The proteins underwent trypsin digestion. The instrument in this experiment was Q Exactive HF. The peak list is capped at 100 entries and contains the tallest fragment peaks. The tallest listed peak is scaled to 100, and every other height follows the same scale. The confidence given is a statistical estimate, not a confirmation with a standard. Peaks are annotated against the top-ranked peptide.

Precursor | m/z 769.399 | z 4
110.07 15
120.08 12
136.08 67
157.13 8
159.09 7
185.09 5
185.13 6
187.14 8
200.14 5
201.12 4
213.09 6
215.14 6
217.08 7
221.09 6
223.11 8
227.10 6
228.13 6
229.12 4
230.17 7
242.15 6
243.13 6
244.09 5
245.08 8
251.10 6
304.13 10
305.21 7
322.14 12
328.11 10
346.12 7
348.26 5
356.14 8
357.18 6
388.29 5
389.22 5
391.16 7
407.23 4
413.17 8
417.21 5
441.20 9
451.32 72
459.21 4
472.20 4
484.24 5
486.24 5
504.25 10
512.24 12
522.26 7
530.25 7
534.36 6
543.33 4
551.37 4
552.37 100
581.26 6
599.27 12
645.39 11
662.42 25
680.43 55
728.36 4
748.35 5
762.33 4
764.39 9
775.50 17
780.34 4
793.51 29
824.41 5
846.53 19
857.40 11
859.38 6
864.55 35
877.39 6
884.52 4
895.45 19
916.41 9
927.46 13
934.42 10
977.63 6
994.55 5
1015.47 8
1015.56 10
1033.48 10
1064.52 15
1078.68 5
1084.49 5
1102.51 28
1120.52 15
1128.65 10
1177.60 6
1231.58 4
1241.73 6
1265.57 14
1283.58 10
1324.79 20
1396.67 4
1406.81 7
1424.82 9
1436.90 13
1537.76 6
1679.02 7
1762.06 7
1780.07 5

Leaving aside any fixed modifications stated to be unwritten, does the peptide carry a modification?
Yes. What should be reported: a TMTpro tag on K25.

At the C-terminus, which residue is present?
Lysine (K)

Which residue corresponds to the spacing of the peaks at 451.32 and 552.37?
The residue matching the gap of 101.05 is threonine (T), residue mass 101.05.

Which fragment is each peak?
imm. Y at 136.08; internal IA-CO at 157.13; internal SP at 185.09; internal IA at 185.13; internal TI-CO at 187.14; internal NL-CO at 200.14; internal IS at 201.12; internal TI at 215.14; internal DE-CO at 217.08; b2 at 221.09; internal SY-CO at 223.11; internal PE at 227.10; internal NL at 228.13; internal LD at 229.12; internal LQ at 242.15; internal LE at 243.13; internal EN at 244.09; internal DE at 245.08; internal SY at 251.10; b3-H2O at 304.13; tag ion at 305.21; b3 at 322.14; internal DET-H2O at 328.11; internal DET at 346.12; internal PEE at 356.14; internal LEN at 357.18; internal PEEG at 413.17; b4-H2O at 417.21; y1 at 451.32; internal LDET at 459.21; internal ENLD at 472.20; b5-H2O at 504.25; internal PEEGV at 512.24; b5 at 522.26; y2-H2O at 534.36; y2 at 552.37; internal PEEGVS at 599.27; y3-H2O at 662.42; y3 at 680.43; b7 at 748.35; y4-H2O at 775.50; y4 at 793.51; y5-H2O at 846.53; b8-H2O at 859.38; y5 at 864.55; b8 at 877.39; b9-H2O at 916.41; b9 at 934.42; y6 at 977.63; b10-H2O at 1015.47; b10 at 1033.48; y7 at 1078.68; b11-H2O at 1102.51; b11 at 1120.52; b12-H2O at 1265.57; b12 at 1283.58; b13 at 1396.67

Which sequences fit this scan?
{"YGTISPEEGVSYLENLDETIALQTK[TMTpro]": "99%"}

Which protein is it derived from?
Secretogranin-3 (Scg3, P47868), residues 319 to 343.

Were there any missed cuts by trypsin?
None present.

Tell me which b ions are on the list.
b2, b3, b5, b7, b8, b9, b10, b11, b12 and b13.